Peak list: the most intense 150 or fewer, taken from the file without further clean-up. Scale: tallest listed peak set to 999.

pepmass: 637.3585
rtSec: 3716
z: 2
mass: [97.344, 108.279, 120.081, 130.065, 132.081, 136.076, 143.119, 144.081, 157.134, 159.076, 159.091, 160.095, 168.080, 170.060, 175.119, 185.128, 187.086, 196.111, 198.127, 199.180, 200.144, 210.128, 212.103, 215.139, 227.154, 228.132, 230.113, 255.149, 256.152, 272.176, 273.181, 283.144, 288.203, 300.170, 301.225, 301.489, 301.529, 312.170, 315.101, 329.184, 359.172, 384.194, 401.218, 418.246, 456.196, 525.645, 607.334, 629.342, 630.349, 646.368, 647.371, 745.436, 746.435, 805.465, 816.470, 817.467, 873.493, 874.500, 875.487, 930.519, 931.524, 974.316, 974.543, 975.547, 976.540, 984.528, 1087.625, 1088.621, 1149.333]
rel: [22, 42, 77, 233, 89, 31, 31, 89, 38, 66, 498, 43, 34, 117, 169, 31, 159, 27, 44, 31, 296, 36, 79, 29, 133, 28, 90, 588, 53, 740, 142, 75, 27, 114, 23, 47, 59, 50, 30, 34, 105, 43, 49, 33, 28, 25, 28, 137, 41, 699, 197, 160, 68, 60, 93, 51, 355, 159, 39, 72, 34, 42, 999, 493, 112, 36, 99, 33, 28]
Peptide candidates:
* WLTGAVPNFLR [0.99]
Modifications: none; Molecular formula: C61H92N16O14; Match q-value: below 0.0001
Peak annotations:
- 974.543: y9
- 272.176: a2
- 646.368: y5
- 159.091: imm W
- 975.547: y9 M+1
- 873.493: y8
- 647.371: y5 M+1
- 175.119: y1
- 745.436: y6
- 874.500: y8 M+1
- 273.181: a2 M+1
- 629.342: y5-NH3
- 300.170: b2
- 359.172: internal PNF
- 1087.625: y10
- 816.470: y7
- 230.113: internal TGA
- 212.103: internal PN
- 120.081: imm F
- 746.435: y6 M+1
- 159.076: internal TG
- 817.467: y7 M+1
- 401.218: b3
- 160.095: imm W M+1
- 630.349: y5-NH3 M+1
- 329.184: internal TGAV
- 1088.621: y10 M+1
- 418.246: y3-NH3
- 215.139: internal LT
- 228.132: internal GAV
- 288.203: y2

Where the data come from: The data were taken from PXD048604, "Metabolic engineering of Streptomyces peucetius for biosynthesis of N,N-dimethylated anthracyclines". Source organism: Streptomyces peucetius subsp. caesius. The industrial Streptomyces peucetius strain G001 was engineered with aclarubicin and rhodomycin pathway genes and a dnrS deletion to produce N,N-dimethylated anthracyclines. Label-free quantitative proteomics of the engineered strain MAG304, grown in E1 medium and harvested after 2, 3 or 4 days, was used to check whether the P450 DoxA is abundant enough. For digestion, trypsin was used. The fragmentation method was HCD, and the measurements were made on Q Exactive HF.